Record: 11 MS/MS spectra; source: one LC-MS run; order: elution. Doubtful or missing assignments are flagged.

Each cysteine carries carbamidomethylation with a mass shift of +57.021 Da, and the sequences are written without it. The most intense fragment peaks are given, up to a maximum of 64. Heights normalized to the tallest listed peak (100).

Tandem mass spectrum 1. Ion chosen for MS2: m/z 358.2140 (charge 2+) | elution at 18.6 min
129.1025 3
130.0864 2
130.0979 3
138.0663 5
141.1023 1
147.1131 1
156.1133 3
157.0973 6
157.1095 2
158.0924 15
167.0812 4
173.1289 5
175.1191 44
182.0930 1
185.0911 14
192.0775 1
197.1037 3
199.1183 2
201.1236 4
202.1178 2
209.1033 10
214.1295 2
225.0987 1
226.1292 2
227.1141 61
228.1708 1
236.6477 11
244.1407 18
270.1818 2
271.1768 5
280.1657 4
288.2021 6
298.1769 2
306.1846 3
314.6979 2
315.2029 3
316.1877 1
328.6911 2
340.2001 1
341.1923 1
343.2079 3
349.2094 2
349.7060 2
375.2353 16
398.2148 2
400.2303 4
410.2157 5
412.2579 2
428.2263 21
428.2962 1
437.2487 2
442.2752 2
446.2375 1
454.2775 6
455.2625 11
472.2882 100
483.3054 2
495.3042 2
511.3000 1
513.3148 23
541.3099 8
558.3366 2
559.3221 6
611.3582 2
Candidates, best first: unidentified

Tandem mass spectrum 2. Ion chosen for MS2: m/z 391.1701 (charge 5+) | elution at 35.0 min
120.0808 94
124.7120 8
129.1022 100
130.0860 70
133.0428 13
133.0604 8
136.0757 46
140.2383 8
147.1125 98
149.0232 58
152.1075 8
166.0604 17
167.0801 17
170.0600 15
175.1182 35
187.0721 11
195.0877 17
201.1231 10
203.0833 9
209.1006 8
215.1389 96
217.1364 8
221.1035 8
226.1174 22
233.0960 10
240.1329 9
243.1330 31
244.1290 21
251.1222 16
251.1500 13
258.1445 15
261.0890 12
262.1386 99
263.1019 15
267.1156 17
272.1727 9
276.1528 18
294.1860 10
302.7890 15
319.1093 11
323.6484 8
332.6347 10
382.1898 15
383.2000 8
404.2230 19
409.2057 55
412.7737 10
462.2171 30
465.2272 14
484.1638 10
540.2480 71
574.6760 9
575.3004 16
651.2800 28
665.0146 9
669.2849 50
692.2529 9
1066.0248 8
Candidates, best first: unknown

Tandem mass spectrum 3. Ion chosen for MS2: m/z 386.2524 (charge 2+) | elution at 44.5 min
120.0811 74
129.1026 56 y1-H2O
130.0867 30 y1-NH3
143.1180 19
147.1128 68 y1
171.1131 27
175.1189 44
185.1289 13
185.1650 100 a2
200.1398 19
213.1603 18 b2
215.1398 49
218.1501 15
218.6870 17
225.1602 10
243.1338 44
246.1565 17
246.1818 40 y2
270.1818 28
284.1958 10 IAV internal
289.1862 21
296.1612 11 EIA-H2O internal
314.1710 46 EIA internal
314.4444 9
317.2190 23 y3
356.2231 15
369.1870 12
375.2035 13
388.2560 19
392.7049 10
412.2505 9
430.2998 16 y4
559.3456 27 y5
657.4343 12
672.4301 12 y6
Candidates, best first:
1) VIEIAVK 95%
Mods: none
Chemical formula: C36H66N8O10
Backbone bonds with an ion: 6 of 6
Protein match: Large ribosomal subunit protein uL13 (rplM, B4EXL9)

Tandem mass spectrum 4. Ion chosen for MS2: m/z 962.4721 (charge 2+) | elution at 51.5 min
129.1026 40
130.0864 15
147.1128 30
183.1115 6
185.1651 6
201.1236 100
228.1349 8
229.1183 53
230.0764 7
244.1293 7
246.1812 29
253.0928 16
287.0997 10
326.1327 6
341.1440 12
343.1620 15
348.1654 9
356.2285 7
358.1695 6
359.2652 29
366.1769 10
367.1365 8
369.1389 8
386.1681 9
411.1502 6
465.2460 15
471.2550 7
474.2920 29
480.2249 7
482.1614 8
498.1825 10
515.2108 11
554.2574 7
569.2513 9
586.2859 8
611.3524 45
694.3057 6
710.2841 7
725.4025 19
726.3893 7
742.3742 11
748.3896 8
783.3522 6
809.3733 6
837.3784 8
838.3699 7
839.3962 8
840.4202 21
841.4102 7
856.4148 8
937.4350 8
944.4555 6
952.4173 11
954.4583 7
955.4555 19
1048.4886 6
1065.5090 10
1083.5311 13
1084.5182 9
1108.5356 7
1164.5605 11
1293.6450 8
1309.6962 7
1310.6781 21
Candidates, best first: none found

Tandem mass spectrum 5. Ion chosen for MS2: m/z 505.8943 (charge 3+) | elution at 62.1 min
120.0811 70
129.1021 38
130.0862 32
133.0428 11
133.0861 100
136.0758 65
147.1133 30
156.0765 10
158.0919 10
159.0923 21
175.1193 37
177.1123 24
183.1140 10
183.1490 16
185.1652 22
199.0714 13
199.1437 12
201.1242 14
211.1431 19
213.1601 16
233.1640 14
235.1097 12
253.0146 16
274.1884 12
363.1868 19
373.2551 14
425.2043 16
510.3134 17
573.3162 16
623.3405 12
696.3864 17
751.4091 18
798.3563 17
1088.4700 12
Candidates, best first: not identified

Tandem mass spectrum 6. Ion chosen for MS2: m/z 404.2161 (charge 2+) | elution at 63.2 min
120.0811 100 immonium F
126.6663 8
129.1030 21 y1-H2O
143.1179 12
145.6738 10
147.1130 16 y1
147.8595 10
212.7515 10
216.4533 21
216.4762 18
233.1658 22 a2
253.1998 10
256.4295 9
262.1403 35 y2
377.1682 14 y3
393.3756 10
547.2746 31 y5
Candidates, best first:
1) LFGLDDK 75%

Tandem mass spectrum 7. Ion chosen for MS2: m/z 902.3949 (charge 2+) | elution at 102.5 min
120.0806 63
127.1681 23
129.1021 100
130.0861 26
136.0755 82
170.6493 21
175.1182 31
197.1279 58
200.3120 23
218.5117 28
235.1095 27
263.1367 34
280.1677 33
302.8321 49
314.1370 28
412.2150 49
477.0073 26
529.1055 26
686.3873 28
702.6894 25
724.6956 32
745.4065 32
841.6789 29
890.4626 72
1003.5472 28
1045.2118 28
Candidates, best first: unassigned

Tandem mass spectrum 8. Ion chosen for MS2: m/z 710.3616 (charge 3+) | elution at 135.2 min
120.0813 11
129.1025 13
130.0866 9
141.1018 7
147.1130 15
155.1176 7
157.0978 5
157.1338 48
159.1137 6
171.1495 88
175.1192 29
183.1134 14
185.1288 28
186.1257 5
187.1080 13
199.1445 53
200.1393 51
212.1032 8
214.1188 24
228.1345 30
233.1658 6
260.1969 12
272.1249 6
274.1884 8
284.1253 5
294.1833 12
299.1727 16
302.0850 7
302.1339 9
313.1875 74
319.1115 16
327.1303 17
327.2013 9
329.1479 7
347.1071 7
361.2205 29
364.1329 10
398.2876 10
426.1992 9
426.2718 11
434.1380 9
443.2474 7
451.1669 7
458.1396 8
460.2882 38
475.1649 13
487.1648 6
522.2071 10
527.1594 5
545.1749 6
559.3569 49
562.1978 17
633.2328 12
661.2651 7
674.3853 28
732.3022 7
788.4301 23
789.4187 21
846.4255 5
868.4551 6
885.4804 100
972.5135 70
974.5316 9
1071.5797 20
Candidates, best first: no reliable match

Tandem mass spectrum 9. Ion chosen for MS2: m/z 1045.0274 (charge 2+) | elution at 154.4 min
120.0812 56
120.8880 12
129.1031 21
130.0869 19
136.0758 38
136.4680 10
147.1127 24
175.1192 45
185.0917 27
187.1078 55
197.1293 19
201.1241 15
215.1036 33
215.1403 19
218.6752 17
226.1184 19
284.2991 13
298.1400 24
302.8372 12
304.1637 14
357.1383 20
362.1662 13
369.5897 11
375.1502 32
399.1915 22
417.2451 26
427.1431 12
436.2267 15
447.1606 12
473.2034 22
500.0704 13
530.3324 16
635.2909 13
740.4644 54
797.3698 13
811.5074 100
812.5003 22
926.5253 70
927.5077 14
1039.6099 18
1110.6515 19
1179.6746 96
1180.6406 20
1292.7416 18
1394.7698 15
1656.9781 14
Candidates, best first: unknown

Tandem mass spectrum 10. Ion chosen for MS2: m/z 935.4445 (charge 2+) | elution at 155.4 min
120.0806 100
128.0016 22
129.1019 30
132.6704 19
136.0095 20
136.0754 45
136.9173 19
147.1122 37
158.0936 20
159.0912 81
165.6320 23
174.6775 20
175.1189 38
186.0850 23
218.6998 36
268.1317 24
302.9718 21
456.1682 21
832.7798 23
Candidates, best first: unknown

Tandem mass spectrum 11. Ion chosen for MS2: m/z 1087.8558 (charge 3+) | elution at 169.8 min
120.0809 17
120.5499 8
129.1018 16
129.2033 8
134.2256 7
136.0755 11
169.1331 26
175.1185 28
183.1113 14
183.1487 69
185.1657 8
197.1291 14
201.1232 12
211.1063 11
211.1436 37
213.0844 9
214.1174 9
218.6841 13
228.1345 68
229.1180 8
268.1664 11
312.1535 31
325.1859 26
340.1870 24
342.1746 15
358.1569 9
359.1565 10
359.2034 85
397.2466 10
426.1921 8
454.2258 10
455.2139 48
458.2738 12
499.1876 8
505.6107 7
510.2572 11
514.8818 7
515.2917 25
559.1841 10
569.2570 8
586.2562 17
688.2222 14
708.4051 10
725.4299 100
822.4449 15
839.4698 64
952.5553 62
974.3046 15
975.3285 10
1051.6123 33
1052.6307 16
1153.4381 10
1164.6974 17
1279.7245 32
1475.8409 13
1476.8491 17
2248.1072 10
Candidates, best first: unidentified

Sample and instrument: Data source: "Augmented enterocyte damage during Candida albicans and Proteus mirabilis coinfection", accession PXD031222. The study covers Candida albicans and Proteus mirabilis HI4320. Protease for the digest: trypsin. Which instrument? Q Exactive HF.